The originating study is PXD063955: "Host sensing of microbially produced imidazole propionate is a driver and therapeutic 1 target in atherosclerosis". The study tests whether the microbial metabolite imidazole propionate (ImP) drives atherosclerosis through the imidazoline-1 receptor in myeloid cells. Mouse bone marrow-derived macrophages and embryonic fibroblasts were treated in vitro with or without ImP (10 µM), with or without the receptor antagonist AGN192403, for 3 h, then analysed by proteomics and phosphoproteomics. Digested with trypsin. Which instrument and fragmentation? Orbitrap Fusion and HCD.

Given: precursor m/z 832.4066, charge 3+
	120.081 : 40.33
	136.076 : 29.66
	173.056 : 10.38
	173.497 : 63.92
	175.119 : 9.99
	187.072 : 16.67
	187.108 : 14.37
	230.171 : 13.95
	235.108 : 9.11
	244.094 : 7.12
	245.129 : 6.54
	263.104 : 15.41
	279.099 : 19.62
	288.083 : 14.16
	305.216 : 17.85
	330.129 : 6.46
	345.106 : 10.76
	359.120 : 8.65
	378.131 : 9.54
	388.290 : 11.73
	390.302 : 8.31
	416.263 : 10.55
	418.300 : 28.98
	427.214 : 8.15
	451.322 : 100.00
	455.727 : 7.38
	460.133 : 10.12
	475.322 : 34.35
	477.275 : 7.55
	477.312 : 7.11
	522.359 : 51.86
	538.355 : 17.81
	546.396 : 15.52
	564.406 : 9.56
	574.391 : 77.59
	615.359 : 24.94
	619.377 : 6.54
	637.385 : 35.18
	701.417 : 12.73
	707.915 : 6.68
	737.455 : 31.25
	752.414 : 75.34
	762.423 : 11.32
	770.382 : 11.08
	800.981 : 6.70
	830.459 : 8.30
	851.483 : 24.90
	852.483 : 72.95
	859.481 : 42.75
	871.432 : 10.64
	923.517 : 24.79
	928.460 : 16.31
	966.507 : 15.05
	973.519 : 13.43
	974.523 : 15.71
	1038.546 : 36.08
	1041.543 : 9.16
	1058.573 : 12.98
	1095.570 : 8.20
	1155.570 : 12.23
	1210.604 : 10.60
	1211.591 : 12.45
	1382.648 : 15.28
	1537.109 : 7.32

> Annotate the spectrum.
y_1 (451.322); y_2 (522.359); y_3 (637.385); y_4 (752.414); y_5 (851.483); y_6 (966.507); b_1 (418.300); b_2 (475.322); b_3 (574.391); b_4 (737.455); b_5 (852.483); b_6 (923.517); b_7 (1038.546); b_8 (1095.570); b_9 (1210.604); b_11 (1382.648); y_3-H2O (619.377); a_1 (390.302); a_3 (546.396); internal-DG (173.056); internal-DA (187.072); internal-DF-CO (235.108); internal-ADG (244.094); internal-DF (263.104); internal-YD (279.099); internal-DGD (288.083); internal-DVD (330.129); internal-DGDG (345.106); internal-DADG (359.120); internal-DFD (378.131); immonium F (120.081); immonium Y (136.076); intact tag (305.216)

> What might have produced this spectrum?
[TMTpro]-LGVYDADGDGDFDVDDAK[TMTpro] 0.99

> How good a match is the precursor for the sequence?
Referenced to the computed m/z of 832.4072, the error is -0.7 ppm.

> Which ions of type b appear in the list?
b1, b2, b3, b4, b5, b6, b7, b8, b9 and b11.

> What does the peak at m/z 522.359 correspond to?
The identity of the m/z 522.359 peak is y_2: the last 2 residues (AK), charge 1+.

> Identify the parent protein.
Aspartyl/asparaginyl beta-hydroxylase (Asph, Q8BSY0), residues 96 to 113.